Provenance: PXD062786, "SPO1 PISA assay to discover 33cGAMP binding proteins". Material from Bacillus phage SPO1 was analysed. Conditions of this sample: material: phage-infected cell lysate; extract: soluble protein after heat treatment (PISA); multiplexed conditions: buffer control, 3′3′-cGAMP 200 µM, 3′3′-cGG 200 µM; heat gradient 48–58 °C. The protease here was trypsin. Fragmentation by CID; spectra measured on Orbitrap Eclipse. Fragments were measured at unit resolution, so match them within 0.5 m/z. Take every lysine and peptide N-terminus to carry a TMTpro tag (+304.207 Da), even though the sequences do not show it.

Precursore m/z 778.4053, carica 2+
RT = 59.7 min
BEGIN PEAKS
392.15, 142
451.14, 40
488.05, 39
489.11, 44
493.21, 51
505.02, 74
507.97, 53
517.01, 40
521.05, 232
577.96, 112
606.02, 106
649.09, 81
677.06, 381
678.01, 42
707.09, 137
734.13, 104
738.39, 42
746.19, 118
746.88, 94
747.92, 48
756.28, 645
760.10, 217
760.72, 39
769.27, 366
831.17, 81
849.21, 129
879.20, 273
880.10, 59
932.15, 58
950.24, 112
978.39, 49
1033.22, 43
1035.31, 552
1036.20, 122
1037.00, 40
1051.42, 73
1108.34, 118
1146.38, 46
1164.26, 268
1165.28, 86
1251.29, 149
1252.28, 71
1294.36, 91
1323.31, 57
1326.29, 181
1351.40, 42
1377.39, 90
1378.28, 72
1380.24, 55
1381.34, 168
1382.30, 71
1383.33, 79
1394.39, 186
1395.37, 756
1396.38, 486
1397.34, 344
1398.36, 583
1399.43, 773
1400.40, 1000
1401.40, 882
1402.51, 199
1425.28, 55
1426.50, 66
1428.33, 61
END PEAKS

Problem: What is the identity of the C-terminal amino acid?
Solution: R = arginine.

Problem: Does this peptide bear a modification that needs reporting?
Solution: Modifications to report: none.

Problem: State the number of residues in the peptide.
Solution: Number of residues: 12.

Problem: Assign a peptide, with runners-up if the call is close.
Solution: SEGVTATTGWSR (0.99)

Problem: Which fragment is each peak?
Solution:
y10	1035.31
b4	677.06
parent-H2O++	769.27
y8	879.20
y11	1164.26
b2	521.05
b5-H2O or y7-H2O	760.10
b11	1381.34
b1	392.15
y6	707.09
b6	849.21
y10 M+1	1036.20
b9	1108.34
b7	950.24
b3	577.96
y5	606.02
b10	1294.36
y11 M+1	1165.28
b6-H2O	831.17
a4	649.09
y4	505.02
b8	1051.42
b11 M+1	1382.30
y8 M+1	880.10
a2	493.21
y9	978.39
y11-H2O	1146.38
b4 M+1	678.01
y4-NH3	488.05